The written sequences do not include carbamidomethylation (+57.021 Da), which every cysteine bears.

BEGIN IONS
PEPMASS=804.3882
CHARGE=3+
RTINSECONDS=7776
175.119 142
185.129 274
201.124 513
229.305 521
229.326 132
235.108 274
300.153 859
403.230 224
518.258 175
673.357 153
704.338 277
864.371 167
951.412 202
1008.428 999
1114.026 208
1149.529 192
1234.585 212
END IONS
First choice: IADISEQYKELLGSCWDEVR
Certainty: almost certain, 99%
Mods: only the fixed ones; Intensity explained: 80%; Cleavages seen: 11 of 19; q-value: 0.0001; Organism: Caenorhabditis elegans; Precursor neutral mass: 2410.143 Da; Order taken from the database: I4-E10, E18-V19
Annotated peaks: 175.119 y1 | 185.129 b2 | 201.124 internal IS | 300.153 b3 | 403.230 y3 | 518.258 y4 | 704.338 y5 | 864.371 y6 | 951.412 y7 | 1008.428 y8 | 1114.026 y18++ | 1149.529 y19++ | 1234.585 y10

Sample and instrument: This sample is of Caenorhabditis elegans origin. Sample details: material: whole animals, neuronal proteins labelled by TurboID; genotype: pkc-1(nj3) loss of function; pan-neuronal TurboID; time: young adult; extract: streptavidin-enriched proteins, total peptides. Digestion protease: trypsin. The mass spectrometer used was Q Exactive HF, with HCD as the fragmentation method.